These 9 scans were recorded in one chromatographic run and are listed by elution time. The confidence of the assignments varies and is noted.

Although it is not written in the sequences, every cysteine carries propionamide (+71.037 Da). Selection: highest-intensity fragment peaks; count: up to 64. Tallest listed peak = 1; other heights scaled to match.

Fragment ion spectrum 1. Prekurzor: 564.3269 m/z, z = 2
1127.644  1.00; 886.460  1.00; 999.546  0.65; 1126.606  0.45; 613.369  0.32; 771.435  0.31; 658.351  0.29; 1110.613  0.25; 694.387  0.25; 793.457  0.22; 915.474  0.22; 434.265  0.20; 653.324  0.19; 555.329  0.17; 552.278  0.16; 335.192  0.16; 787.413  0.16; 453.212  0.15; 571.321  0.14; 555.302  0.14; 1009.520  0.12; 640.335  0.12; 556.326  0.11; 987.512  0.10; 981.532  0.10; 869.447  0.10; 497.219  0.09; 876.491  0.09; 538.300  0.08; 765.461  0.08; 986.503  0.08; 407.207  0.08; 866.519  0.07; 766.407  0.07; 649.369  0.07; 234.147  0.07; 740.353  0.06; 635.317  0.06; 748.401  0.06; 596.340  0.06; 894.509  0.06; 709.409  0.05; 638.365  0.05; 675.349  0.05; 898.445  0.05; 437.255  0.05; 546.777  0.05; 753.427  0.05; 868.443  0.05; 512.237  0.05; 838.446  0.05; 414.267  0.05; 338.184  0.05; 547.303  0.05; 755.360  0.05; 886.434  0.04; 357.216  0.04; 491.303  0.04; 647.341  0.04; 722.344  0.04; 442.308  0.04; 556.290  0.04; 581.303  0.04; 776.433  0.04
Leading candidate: KIDLSHVTSK
Estimated confidence: near certain
Mods: none; Theoretical neutral mass: 1126.6346 Da; Mass error: +4.1 ppm; From protein: Microtubule-associated protein 2 (MAP2, P11137); Measured neutral mass: 1126.639 Da
Ions assigned:
  234.147 y2 +SK
  335.192 y3 +T
  434.265 y4 +V
  571.321 y5 +H
  658.351 y6 +S
  771.435 y7 +L
  886.460 y8 +D
  999.546 y9 +I
  357.216 b3 +KID
  694.387 b6 +LSH
  793.457 b7 +V
  894.509 b8 +T
  981.532 b9 +S
  640.335 y6-H2O
  753.427 y7-H2O
  868.443 y8-H2O
  869.447 y8-NH3
  776.433 b7-NH3
  876.491 b8-H2O
  765.461 a7
  1127.644 p
  338.184 int(LSH)
  453.212 int(DLSH)

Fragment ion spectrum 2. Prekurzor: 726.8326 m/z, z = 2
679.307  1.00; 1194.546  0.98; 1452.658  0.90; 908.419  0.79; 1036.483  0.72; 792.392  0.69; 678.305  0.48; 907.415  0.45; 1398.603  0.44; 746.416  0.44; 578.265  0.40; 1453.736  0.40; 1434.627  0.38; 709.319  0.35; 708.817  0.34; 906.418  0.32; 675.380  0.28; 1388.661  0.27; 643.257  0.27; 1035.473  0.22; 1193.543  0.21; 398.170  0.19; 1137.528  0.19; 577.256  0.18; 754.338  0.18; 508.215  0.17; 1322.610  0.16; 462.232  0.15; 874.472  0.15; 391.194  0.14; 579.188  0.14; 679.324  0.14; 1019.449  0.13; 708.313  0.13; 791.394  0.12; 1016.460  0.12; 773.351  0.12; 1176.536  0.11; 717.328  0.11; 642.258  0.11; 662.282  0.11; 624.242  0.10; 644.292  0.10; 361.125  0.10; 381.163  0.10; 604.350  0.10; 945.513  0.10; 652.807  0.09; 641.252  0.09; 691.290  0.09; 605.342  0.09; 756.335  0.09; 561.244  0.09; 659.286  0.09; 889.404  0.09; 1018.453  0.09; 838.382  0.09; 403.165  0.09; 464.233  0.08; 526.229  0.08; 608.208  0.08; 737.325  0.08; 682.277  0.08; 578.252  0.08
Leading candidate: CGEM(ox)AQAASAAVTR
Estimated confidence: very likely
Mods: oxidation on M4; Theoretical neutral mass: 1451.6497 Da; Mass error: +0.7 ppm; From protein: Valine--tRNA ligase (VARS1, P26640); Measured neutral mass: 1451.651 Da
Ions assigned:
  604.350 y6
  675.380 y7 +A
  746.416 y8 +A
  874.472 y9 +Q
  945.513 y10 +A
  579.188 b5
  1452.658 p

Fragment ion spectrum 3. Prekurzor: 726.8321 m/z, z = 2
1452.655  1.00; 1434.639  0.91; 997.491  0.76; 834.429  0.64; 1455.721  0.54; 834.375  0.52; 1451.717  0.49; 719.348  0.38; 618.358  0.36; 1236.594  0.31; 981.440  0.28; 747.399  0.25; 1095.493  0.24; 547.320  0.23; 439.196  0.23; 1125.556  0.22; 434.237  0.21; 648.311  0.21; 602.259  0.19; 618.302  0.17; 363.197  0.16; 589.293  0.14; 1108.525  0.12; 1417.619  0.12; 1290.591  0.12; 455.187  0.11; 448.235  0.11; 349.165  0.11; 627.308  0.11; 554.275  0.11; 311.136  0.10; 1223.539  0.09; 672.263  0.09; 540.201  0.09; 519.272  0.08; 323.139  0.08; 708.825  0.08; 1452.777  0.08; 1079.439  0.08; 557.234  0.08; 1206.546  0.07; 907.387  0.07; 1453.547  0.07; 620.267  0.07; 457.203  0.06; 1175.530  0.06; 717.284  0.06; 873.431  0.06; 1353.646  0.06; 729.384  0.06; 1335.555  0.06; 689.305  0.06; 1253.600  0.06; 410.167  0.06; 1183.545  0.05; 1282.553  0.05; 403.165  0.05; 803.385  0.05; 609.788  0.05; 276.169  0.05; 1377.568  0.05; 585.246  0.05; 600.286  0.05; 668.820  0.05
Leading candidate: QTQNFDAEAVCR
Estimated confidence: near certain
Mods: only the fixed ones; Theoretical neutral mass: 1451.6463 Da; Mass error: +2.3 ppm; From protein: High affinity cAMP-specific and IBMX-insensitive 3',5'-cyclic phosphodiesterase 8B (PDE8B, O95263); Measured neutral mass: 1451.650 Da
Ions assigned:
  349.165 y2 +CR
  448.235 y3 +V
  519.272 y4 +A
  648.311 y5 +E
  719.348 y6 +A
  834.375 y7 +D
  981.440 y8 +F
  1095.493 y9 +N
  1223.539 y10 +Q
  455.187 b4-NH3
  602.259 b5-NH3
  717.284 b6-NH3
  1452.655 p

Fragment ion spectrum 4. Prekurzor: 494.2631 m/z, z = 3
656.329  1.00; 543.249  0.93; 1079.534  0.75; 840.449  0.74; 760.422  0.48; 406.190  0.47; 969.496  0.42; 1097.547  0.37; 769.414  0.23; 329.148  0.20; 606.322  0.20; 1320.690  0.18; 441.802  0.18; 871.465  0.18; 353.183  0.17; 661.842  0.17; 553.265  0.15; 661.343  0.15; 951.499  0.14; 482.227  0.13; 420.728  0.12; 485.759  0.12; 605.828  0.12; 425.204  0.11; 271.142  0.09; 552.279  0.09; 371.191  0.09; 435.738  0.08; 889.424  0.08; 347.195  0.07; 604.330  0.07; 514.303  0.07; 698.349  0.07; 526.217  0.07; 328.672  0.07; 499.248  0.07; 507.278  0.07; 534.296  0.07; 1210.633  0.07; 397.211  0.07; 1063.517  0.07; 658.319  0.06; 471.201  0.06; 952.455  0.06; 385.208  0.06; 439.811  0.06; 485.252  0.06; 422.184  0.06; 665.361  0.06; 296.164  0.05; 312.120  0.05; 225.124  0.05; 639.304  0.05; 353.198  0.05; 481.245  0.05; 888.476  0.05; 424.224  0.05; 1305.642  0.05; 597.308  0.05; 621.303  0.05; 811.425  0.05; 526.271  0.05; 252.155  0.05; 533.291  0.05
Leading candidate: AAQLQEALLHCGR
Estimated confidence: near certain
Mods: only the fixed ones; Theoretical neutral mass: 1479.7616 Da; Mass error: +3.9 ppm; From protein: Dystonin (DST, Q03001); Measured neutral mass: 1479.767 Da
Ions assigned:
  406.190 y3 +CGR
  543.249 y4 +H
  656.329 y5 +L
  328.672 y5^2+
  769.414 y6 +L
  385.208 y6^2+
  840.449 y7 +A
  420.728 y7^2+
  969.496 y8 +E
  485.252 y8^2+
  1097.547 y9 +Q
  1210.633 y10 +L
  605.828 y10^2+
  271.142 b3 +AAQ
  526.217 y4-NH3
  639.304 y5-NH3
  951.499 y8-H2O
  952.455 y8-NH3
  1079.534 y9-H2O
  597.308 y10-NH3^2+
  1320.690 y11-H2O
  661.343 y11-NH3^2+
  329.148 int(QEA)
  353.183 int(LQE-H2O)
  371.191 int(LQE)
  499.248 int(QLQE)
  661.842 y11-NH3^2+ M+1

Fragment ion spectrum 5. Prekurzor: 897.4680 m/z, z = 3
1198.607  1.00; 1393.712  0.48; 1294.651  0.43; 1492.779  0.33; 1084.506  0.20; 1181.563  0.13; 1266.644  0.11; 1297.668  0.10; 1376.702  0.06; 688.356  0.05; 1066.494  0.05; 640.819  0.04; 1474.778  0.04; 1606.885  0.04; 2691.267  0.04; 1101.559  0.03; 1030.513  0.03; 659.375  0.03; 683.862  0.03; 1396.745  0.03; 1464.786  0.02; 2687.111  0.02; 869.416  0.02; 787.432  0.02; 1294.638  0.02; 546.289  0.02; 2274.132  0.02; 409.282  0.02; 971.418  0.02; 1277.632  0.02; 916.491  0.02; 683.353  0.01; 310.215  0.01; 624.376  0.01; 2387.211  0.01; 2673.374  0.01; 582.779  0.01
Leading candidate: LPGDHSYVSQPLVVPADQQLEIER
Estimated confidence: near certain
Mods: none; Theoretical neutral mass: 2689.3711 Da; Mass error: +4.1 ppm; From protein: Protein FAM171A1 (FAM171A1, Q5VUB5); Measured neutral mass: 2689.382 Da
Ions assigned:
  546.289 y4
  659.375 y5 +L
  787.432 y6 +Q
  1030.513 y8 +DQ
  1101.559 y9 +A
  1198.607 y10 +P
  1297.668 y11 +V
  1396.745 y12 +V
  1606.885 y14 +PL
  869.416 b8
  1084.506 b10 +SQ
  1181.563 b11 +P
  1294.638 b12 +L
  1393.712 b13 +V
  1492.779 b14 +V
  2274.132 b21
  2387.211 b22 +I
  640.819 y11-NH3^2+
  1066.494 b10-H2O
  582.779 b11-NH3^2+
  1277.632 b12-NH3
  1376.702 b13-NH3
  688.356 b13-H2O^2+
  1474.778 b14-H2O
  1266.644 a12
  1464.786 a14
  310.215 int(PLV)
  409.282 int(PLVV)

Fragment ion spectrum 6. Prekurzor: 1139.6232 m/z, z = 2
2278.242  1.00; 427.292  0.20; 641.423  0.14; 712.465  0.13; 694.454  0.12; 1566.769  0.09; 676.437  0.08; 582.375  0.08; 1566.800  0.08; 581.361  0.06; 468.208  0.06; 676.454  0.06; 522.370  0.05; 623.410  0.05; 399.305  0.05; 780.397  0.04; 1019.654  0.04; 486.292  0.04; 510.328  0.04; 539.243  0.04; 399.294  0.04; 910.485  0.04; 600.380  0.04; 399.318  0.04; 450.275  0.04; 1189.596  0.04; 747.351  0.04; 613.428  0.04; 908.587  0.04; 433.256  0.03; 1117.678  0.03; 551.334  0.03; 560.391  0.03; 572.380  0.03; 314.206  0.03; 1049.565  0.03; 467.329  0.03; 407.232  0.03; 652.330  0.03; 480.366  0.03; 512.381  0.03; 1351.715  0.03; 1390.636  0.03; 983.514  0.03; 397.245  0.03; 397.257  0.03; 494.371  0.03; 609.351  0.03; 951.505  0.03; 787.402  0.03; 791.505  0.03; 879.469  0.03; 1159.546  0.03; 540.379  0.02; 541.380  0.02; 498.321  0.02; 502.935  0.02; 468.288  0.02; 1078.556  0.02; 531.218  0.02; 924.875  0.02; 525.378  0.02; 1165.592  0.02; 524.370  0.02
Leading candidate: LISLLTAPVYEQAVDGGPGLHK
Estimated confidence: near certain
Mods: none; Theoretical neutral mass: 2277.2369 Da; Mass error: -2.2 ppm; From protein: Cullin-associated NEDD8-dissociated protein 2 (CAND2, O75155); Measured neutral mass: 2277.232 Da
Ions assigned:
  397.257 y3 +LHK
  551.334 y5 +PG
  780.397 y8 +DGG
  879.469 y9 +V
  1078.556 y11 +QA
  1566.800 y15
  314.206 b3 +LIS
  427.292 b4 +L
  540.379 b5 +L
  641.423 b6 +T
  712.465 b7 +A
  908.587 b9 +PV
  1189.596 y12-H2O
  522.370 b5-H2O
  623.410 b6-H2O
  694.454 b7-H2O
  791.505 b8-H2O
  399.294 a4
  512.381 a5
  613.428 a6
  2278.242 p

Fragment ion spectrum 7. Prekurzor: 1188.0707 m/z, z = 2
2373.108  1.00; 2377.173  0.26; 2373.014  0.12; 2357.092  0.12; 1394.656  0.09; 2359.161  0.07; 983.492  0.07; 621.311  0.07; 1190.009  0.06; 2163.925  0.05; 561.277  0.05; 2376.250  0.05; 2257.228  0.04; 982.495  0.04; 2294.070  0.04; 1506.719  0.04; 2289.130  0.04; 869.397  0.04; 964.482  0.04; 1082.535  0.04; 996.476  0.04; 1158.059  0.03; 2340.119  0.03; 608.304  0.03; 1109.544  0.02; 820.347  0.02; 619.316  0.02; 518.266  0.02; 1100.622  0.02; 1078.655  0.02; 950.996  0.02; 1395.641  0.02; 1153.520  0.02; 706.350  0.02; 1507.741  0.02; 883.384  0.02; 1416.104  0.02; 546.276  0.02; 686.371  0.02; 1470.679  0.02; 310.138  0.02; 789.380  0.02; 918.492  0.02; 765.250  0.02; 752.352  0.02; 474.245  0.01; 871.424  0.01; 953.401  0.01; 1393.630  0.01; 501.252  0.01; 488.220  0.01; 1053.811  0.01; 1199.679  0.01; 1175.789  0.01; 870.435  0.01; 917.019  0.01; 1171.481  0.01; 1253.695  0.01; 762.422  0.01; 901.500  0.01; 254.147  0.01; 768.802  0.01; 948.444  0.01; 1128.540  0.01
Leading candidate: VLM(ox)ASTSYLPSQVTEMFNQGR
Estimated confidence: very likely
Mods: oxidation on M3; Theoretical neutral mass: 2374.1297 Da; Mass error: -1.2 ppm; From protein: WD repeat domain phosphoinositide-interacting protein 2 (WIPI2, Q9Y4P8); Measured neutral mass: 2374.127 Da
Ions assigned:
  474.245 y4
  621.311 y5 +F
  752.352 y6 +M
  1393.630 y12
  1506.719 y13 +L
  518.266 b5
  619.316 b6 +T
  706.350 b7 +S
  869.397 b8 +Y
  982.495 b9 +L
  918.492 b9-CH4SO
  964.482 b9-H2O

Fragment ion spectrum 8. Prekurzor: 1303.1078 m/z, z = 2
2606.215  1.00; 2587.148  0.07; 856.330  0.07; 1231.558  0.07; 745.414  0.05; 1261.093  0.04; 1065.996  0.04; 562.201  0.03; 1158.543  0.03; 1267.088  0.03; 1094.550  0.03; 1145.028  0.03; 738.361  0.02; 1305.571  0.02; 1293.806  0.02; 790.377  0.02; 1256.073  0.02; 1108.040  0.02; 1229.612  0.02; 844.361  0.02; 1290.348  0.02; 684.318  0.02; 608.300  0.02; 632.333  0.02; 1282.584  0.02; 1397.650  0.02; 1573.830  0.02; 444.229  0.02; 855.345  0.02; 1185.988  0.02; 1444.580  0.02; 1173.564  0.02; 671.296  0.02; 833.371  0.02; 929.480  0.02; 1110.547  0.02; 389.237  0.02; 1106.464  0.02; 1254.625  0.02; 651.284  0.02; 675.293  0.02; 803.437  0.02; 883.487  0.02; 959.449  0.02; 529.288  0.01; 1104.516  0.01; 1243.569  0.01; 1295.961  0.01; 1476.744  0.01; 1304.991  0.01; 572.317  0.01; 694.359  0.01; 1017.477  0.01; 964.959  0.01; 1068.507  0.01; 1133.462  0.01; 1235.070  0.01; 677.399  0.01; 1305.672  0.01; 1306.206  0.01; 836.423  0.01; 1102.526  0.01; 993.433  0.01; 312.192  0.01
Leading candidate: M(ox)LCEQYYLVAPELEVEEFNAK
Estimated confidence: toss-up
Measured neutral mass: 2604.201 Da
Ions assigned:
  608.300 y5
  836.423 y7 +VE
  1229.612 y20^2+
  855.345 b6

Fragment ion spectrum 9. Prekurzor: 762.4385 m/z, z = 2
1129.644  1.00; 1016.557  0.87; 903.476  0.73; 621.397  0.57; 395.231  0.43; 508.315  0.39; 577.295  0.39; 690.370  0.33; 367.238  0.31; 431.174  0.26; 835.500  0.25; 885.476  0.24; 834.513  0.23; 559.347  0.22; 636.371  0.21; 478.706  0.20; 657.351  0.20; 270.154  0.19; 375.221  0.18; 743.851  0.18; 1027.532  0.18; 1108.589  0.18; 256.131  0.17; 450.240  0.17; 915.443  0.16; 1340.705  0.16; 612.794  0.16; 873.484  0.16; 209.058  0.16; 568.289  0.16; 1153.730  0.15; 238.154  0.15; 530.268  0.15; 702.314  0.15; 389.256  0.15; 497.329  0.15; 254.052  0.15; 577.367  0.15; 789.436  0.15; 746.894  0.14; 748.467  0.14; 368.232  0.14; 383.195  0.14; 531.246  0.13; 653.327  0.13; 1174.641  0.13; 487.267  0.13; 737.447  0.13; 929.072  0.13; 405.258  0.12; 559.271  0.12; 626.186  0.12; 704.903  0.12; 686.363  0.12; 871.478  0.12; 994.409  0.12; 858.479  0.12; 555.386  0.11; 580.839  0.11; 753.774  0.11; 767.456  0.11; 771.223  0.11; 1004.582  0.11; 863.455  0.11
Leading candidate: (pyro)-QLAVLLNVLDSDIK
Estimated confidence: very likely
Mods: cyclisation to pyroglutamate on the N-terminus; Theoretical neutral mass: 1522.8607 Da; Mass error: +1.2 ppm; From protein: Dyslexia-associated protein KIAA0319 (KIAA0319, Q5VV43); Measured neutral mass: 1522.862 Da
Ions assigned:
  375.221 y3 +DIK
  690.370 y6 +LDS
  789.436 y7 +V
  903.476 y8 +N
  1016.557 y9 +L
  1129.644 y10 +L
  395.231 b4
  508.315 b5 +L
  621.397 b6 +L
  834.513 b8 +NV
  559.271 y5-H2O
  885.476 y8-H2O
  431.174 int(LDSD)

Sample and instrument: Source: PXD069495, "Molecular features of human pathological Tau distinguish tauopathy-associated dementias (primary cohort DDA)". The sample comes from Homo sapiens. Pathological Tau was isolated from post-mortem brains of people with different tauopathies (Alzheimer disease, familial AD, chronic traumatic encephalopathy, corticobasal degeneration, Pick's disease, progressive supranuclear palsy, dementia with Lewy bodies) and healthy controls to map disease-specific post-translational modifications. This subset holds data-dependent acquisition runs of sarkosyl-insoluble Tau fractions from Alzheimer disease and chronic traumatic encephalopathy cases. The sample: material: cerebral cortex; clinical group: chronic traumatic encephalopathy; extract: sarkosyl-insoluble fraction. The digest was prepared with trypsin. Instrument = timsTOF Pro.